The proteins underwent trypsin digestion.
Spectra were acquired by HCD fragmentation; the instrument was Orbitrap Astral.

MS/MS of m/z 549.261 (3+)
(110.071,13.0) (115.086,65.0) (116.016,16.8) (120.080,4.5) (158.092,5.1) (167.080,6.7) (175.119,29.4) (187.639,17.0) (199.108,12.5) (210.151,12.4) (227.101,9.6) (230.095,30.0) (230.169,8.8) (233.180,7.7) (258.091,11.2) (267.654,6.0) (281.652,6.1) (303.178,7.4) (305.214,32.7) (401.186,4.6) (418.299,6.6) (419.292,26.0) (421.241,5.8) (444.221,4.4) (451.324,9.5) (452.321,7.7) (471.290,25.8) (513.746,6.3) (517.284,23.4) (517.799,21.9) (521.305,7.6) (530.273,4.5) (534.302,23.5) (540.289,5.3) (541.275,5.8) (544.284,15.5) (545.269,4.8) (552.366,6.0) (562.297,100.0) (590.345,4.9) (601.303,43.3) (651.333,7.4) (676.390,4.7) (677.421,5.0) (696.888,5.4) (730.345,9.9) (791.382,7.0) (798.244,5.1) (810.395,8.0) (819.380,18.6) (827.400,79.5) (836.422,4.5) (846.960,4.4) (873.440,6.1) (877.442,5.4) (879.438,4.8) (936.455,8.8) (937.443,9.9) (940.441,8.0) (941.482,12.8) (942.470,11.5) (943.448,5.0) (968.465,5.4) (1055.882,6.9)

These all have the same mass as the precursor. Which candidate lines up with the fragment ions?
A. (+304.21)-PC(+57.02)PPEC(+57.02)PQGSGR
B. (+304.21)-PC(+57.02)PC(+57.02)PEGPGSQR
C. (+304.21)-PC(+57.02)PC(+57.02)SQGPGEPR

It is B, (+304.21)-PC(+57.02)PC(+57.02)PEGPGSQR. Matches among the b and y ions: 3 for A, 8 for B and 4 for C.

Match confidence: 0.99
Interpreted peaks:
  562.297 b2
  827.400 y8
  601.303 y6
  305.214 intact tag
  175.119 y1
  534.302 a2
  819.380 b4
  544.284 y5
  730.345 y7
  303.178 y2
  791.382 a4
  158.092 y1-NH3